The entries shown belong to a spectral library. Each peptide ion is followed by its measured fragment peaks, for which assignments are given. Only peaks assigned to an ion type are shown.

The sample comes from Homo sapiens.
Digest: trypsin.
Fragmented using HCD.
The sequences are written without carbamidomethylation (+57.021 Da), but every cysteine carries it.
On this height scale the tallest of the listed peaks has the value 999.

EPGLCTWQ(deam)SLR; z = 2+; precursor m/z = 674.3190
[
| 102.06 | 330 | (a1)
| 133.04 | 644 | (immonium C(cam))
| 159.09 | 300 | (immonium W)
| 175.12 | 649 | (y1)
| 199.11 | 158 | (a2)
| 209.09 | 649 | (b2-H2O)
| 288.20 | 118 | (y2)
| 375.24 | 432 | (y3)
| 379.20 | 322 | (b4-H2O)
| 504.28 | 306 | (y4)
| 609.80 | 144 | (y10²⁺)
| 690.36 | 528 | (y5)
| 791.41 | 780 | (y6)
| 951.44 | 999 | (y7)
| 1121.54 | 324 | (y9)
]
Conf.: secure, 99%